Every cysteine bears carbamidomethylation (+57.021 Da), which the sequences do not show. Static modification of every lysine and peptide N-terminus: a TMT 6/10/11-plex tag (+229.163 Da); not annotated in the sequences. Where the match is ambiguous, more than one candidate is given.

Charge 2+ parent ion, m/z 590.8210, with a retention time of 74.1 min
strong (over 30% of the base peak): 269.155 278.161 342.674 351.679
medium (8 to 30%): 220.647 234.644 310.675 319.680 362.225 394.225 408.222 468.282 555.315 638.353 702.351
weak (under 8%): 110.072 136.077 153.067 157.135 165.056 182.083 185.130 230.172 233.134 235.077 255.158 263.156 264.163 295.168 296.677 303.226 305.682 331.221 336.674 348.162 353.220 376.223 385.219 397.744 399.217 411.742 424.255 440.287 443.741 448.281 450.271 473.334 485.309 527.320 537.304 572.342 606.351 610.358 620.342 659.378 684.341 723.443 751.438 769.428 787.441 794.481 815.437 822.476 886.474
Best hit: THSM(ox)LALY, almost certain, 99%
Modified residues: oxidation on M4 | Elemental formula: C50[13C]4H86N11[15N]O15S | Calculated monoisotopic mass: 1179.6161 Da | Mass error: +9.6 ppm | Explained intensity: 57% | Backbone bonds with an ion: 7 of 7 | Protein's organism: Desulfitobacterium hafniense | Observed mass: 1179.627 Da | Order not fixed by the main ion series: none
Fragment ions: y1 182.083, y2 295.168, b1 331.221, b2 468.282, b3 555.315, b4 702.351, b4(2+) 351.679, b5 815.437, b5(2+) 408.222, b6 886.474, b6(2+) 443.741, b2-H2O 450.271, b3-H2O 537.304, b4-CH4SO 638.353, b4-H2O 684.341, b4-H2O(2+) 342.674, b5-CH4SO 751.438, b5-H2O(2+) 399.217, b6-CH4SO 822.476, a1 303.226, a2 440.287, a3 527.320, a5 787.441, internal-LA-CO 157.135, internal-LA 185.130, internal-SM(ox) 235.077, internal-SM(ox)L 348.162, immonium H 110.072, immonium Y 136.077, whole tag 230.172

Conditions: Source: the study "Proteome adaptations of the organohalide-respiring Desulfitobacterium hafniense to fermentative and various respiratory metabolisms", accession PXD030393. The sample analysed here came from Desulfitobacterium hafniense DCB-2. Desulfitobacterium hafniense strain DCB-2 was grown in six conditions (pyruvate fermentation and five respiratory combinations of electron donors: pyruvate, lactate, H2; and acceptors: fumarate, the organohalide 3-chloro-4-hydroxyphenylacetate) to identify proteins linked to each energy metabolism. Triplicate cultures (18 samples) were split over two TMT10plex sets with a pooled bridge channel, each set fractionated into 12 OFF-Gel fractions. Sample conditions: strain: DCB-2; material: cells; extract: OFF-Gel peptide fraction; fraction: 09. Proteolysis: trypsin. Acquisition details: instrument Orbitrap Fusion Lumos, fragmentation HCD.